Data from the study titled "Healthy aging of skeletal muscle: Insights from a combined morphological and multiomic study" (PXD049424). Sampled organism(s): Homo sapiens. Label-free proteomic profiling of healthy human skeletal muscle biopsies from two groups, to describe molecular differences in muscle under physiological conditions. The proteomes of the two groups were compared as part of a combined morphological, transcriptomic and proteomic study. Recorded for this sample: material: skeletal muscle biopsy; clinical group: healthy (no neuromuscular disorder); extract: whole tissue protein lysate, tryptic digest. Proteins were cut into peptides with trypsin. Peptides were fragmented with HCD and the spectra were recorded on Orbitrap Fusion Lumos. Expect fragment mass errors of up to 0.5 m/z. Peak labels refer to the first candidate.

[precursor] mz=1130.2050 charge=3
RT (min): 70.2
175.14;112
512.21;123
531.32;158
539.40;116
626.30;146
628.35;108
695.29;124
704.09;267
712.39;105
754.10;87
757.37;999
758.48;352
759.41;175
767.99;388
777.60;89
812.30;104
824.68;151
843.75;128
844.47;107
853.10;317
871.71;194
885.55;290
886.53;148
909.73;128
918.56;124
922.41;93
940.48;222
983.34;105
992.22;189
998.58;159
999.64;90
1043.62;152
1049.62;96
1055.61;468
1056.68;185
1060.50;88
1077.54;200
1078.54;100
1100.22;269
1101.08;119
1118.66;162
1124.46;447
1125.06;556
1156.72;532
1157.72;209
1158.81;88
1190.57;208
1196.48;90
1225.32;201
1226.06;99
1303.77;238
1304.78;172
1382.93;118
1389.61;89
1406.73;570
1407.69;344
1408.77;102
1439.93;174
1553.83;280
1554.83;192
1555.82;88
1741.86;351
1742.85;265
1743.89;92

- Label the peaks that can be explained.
  y1 +R at 175.14, y4 +QVE at 531.32, y6 +PE at 757.37, y7 +K at 885.55, y8 +L at 998.58, y9 +G at 1055.61, y10 +T at 1156.72, y11 +F at 1303.77, y12 +C at 1406.73, y13 +F at 1553.83, y13 2+ at 777.60, y15 +GM at 1741.86, y15 2+ at 871.71, y18 2+ +DQI at 1049.62, y19 2+ +T at 1100.22, y21 2+ +HI at 1225.32, b5 at 512.21, b6 +N at 626.30, b7 +W at 812.30, b8 +Q at 940.48, b9 +H at 1077.54, b9 2+ at 539.40, b10 +I at 1190.57, b13 2+ +TDQ at 767.99, b14 2+ +I at 824.68, b15 2+ +G at 853.10, b16 2+ +M at 918.56, b18 2+ +FC at 1043.62, b21 2+ +FTG at 1196.48, b8-H2O at 922.41, b9-NH3 at 1060.50, b12-NH3 at 1389.61, b12 2+ or y12 2+ at 704.09, y17 2+ or b17 2+ at 992.22, precursor-H2O 3+ at 1124.46, y6 isotope at 758.48, y7 isotope at 886.53, y8 isotope at 999.64, y9 isotope at 1056.68, b9 isotope at 1078.54, y10 isotope at 1157.72, y11 isotope at 1304.78, y12 isotope at 1407.69, y13 isotope at 1554.83, y15 isotope at 1742.85

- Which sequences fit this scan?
  EGSTHNWQHITDQIGMFCFTGLKPEQVER
Confidence: 99%

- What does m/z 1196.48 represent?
  m/z 1196.48 is due to b21 2+, that is, the first 21 residues (EGSTHNWQHITDQIGMFCFTG), charge 2+.